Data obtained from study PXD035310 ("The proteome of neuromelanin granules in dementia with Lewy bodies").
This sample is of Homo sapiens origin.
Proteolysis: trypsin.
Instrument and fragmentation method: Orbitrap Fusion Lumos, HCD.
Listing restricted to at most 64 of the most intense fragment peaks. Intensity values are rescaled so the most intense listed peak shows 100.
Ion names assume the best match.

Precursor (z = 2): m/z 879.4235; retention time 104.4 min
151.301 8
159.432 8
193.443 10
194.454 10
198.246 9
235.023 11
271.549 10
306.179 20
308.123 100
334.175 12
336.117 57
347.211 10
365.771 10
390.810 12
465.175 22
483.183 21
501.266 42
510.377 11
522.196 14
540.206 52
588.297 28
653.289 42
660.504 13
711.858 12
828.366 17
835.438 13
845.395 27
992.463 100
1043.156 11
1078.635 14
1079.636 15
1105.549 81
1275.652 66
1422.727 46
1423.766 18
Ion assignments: 308.123 -> a2, 336.117 -> b2, 465.175 -> b3-H2O, 483.183 -> b3, 501.266 -> y4, 522.196 -> b4-H2O, 540.206 -> b4, 588.297 -> y5, 653.289 -> b5, 711.858 -> y12++, 828.366 -> y7-NH3, 845.395 -> y7, 992.463 -> y8, 1105.549 -> y9, 1275.652 -> y11, 1422.727 -> y12
Best match: [Carbamidomethyl]-DYFGLLFQESPEQK [50%]; else D[Carbamidomethyl]YFGLLFQESPEQK [20%]
Neutral mass: 1756.832 Da